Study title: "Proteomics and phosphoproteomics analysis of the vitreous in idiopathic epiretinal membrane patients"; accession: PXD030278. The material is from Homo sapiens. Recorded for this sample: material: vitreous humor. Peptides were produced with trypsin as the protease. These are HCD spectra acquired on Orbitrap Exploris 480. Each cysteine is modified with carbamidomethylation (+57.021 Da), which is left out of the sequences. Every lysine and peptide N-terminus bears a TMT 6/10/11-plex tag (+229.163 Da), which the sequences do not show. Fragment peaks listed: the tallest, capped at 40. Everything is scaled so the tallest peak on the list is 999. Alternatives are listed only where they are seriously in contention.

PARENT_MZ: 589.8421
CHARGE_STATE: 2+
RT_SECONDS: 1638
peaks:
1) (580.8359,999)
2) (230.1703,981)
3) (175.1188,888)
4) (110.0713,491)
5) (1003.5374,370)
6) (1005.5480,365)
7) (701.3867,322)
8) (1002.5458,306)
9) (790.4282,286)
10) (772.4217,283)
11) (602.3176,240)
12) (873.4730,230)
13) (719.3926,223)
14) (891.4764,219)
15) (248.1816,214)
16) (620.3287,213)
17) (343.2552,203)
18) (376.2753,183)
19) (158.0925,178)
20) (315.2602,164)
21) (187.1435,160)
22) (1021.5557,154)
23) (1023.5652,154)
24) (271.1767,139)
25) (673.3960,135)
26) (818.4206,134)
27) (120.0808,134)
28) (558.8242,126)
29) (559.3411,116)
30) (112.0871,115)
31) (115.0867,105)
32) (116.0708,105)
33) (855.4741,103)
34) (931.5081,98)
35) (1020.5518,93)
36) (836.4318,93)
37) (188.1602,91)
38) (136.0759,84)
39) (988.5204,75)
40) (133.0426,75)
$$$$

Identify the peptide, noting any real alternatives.
AM(ox)ATVTALR (prob. 0.99)

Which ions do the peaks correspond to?
mz,ion
112.0871,imm R-NH3
158.0925,y(1)-NH3
175.1188,y(1)
230.1703,cleaved tag
271.1767,y(2)-NH3
580.8359,prec-H2O^2
602.3176,b(4)-H2O
620.3287,b(4)
701.3867,b(5)-H2O
719.3926,b(5)
873.4730,b(7)-H2O
891.4764,b(7)

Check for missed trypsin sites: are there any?
No, none.